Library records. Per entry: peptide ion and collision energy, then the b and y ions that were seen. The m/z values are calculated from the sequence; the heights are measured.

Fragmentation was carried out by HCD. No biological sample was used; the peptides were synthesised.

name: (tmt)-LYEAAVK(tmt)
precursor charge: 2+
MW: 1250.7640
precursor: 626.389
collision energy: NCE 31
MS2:
343.254 ... 1000 [b1]
909.524 ... 990 [y6]
376.276 ... 840 [y1]
617.418 ... 840 [y4]
635.360 ... 680 [b3]
746.461 ... 490 [y5]
876.503 ... 470 [b6]
777.434 ... 460 [b5]
506.318 ... 370 [b2]
546.381 ... 350 [y3]
706.397 ... 310 [b4]
475.344 ... 280 [y2]

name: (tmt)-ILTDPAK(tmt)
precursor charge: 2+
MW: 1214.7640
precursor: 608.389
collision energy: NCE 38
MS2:
544.366 ... 1000 [y3]
672.413 ... 450 [b4]
343.254 ... 390 [b1]
376.276 ... 240 [y1]
456.338 ... 160 [b2]
557.386 ... 70 [b3]
873.524 ... 70 [y6]
447.313 ... 50 [y2]
659.393 ... 50 [y4]
760.440 ... 50 [y5]
840.503 ... 10 [b6]

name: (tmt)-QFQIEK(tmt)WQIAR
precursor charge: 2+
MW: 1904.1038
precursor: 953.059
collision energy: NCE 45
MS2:
358.229 ... 1000 [b1]
633.356 ... 750 [b3]
175.119 ... 570 [y1]
505.297 ... 460 [b2]
875.482 ... 360 [b5]
746.440 ... 280 [b4]
487.299 ... 220 [y4]
1030.636 ... 220 [y6]
673.378 ... 180 [y5]
246.156 ... 120 [y2]
616.874 ... 80 [b6++]
1272.763 ... 80 [y8]
359.240 ... 60 [y3]
1232.740 ... 60 [b6]
774.448 ... 40 [y10++]

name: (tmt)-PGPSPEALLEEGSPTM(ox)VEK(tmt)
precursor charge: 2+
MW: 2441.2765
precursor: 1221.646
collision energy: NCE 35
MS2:
376.276 ... 1000 [y1]
978.546 ... 660 [b8]
568.329 ... 610 [b4]
505.318 ... 550 [y2]
384.244 ... 490 [b2]
794.425 ... 470 [b6]
865.462 ... 470 [b7]
1091.630 ... 390 [b9]
1220.672 ... 390 [b10]
1493.769 ... 370 [b13]
1349.715 ... 330 [b11]
604.387 ... 270 [y3]
1406.736 ... 170 [b12]
949.523 ... 150 [y6]
1093.576 ... 140 [y8]
1351.661 ... 110 [y10]
1874.962 ... 80 [y15]
1464.745 ... 60 [y11]
1691.869 ... 60 [b15]
481.297 ... 50 [b3]
751.422 ... 40 [y4]
1648.866 ... 40 [y13]

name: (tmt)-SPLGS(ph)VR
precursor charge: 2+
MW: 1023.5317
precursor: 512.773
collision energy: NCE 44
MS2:
175.119 ... 1000 [y1]
317.202 ... 410 [b1]
527.339 ... 220 [b3]
274.187 ... 170 [y2]
584.361 ... 120 [b4]
414.255 ... 20 [b2]

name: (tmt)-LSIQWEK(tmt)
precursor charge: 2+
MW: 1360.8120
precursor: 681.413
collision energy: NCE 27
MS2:
343.254 ... 1000 [b1]
376.276 ... 730 [y1]
691.398 ... 600 [y3]
671.429 ... 510 [b4]
543.370 ... 470 [b3]
1019.572 ... 470 [y6]
430.286 ... 400 [b2]
819.456 ... 370 [y4]
505.318 ... 310 [y2]
986.551 ... 260 [b6]
857.508 ... 140 [b5]
932.540 ... 120 [y5]

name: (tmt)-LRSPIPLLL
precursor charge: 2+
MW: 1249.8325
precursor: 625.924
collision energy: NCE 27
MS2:
560.376 ... 1000 [b8++]
503.834 ... 330 [b7++]
455.323 ... 170 [y4]
796.524 ... 170 [b5]
245.186 ... 120 [y2]
398.766 ... 110 [b5++]
447.292 ... 80 [b6++]
1006.661 ... 70 [b7]
586.387 ... 10 [b3]
665.460 ... 10 [y6]

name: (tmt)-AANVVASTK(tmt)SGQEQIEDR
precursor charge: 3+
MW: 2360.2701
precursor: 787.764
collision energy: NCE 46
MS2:
486.287 ... 1000 [b3]
175.119 ... 850 [y1]
585.356 ... 540 [b4]
301.207 ... 530 [b1]
372.244 ... 390 [b2]
290.146 ... 380 [y2]
684.424 ... 230 [b5]
755.461 ... 110 [b6]
660.331 ... 100 [y5]
419.188 ... 80 [y3]
1061.486 ... 80 [y9]
532.273 ... 60 [y4]
974.454 ... 60 [y8]
789.374 ... 50 [y6]
851.480 ... 50 [b13++]
842.493 ... 40 [b7]
786.959 ... 30 [b12++]
650.903 ... 20 [b9++]
694.419 ... 20 [b10++]
917.432 ... 20 [y7]
722.930 ... 10 [b11++]
803.915 ... 10 [y12++]

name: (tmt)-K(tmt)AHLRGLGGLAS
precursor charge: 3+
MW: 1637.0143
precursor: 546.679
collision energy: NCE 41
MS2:
674.932 ... 1000 [b9++]
106.050 ... 450 [y1]
398.266 ... 430 [b3++]
177.087 ... 320 [y2]
454.808 ... 210 [b4++]
646.422 ... 200 [b8++]
294.218 ... 130 [b1++]
532.858 ... 110 [b5++]
731.475 ... 110 [b10++]
587.428 ... 100 [b1]
329.736 ... 80 [b2++]
795.524 ... 50 [b3]
561.369 ... 40 [b6++]
617.911 ... 40 [b7++]
843.505 ... 40 [y9]
1051.601 ... 40 [y11]
730.421 ... 30 [y8]
908.608 ... 30 [b4]
980.564 ... 30 [y10]
1348.858 ... 30 [b9]

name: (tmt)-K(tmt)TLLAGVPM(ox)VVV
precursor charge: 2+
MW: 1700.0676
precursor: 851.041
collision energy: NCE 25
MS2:
792.502 ... 1000 [b11++]
742.967 ... 870 [b10++]
560.311 ... 720 [y5]
1141.771 ... 630 [b7]
571.389 ... 380 [b7++]
693.433 ... 340 [b9++]
985.681 ... 60 [b5]
1042.703 ... 50 [b6]
914.644 ... 40 [b4]
521.855 ... 30 [b6++]
619.915 ... 20 [b8++]
801.560 ... 20 [b3]
217.155 ... 10 [y2]
587.428 ... 10 [b1]
659.380 ... 10 [y6]
716.401 ... 10 [y7]
787.438 ... 10 [y8]

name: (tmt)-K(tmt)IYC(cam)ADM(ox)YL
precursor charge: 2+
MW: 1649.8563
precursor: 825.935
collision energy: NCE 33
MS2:
605.339 ... 1000 [b6++]
678.856 ... 360 [b7++]
760.388 ... 120 [b8++]
512.307 ... 70 [b4++]
295.165 ... 60 [y2]
547.825 ... 60 [b5++]
587.428 ... 60 [b1]
1209.670 ... 60 [b6]
700.512 ... 40 [b2]
863.576 ... 30 [b3]
442.201 ... 20 [y3]
1023.606 ... 20 [b4]
1094.643 ... 20 [b5]
1356.706 ... 10 [b7]

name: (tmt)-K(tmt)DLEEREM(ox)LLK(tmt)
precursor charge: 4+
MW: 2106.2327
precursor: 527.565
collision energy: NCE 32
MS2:
351.731 ... 1000 [b2++]
472.794 ... 667 [b4++]
489.360 ... 667 [y2]
376.276 ... 333 [y1]

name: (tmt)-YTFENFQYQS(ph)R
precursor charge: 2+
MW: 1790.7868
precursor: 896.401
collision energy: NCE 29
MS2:
393.234 ... 1000 [b1]
1159.562 ... 780 [b7]
884.435 ... 750 [b5]
770.392 ... 730 [b4]
175.119 ... 690 [y1]
494.281 ... 600 [b2]
1031.504 ... 490 [b6]
641.350 ... 400 [b3]
1322.625 ... 360 [b8]
633.239 ... 150 [y4]
1450.684 ... 130 [b9]

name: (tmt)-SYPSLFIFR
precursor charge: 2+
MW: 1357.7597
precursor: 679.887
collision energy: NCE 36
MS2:
777.434 ... 1000 [b5]
924.503 ... 1000 [b6]
879.509 ... 880 [y7]
175.119 ... 650 [y1]
317.202 ... 560 [b1]
480.266 ... 410 [b2]
1042.572 ... 380 [y8]
664.350 ... 350 [b4]
1037.587 ... 280 [b7]
322.187 ... 100 [y2]
695.424 ... 90 [y5]
782.456 ... 90 [y6]
435.271 ... 80 [y3]
582.340 ... 70 [y4]
440.258 ... 30 [y7++]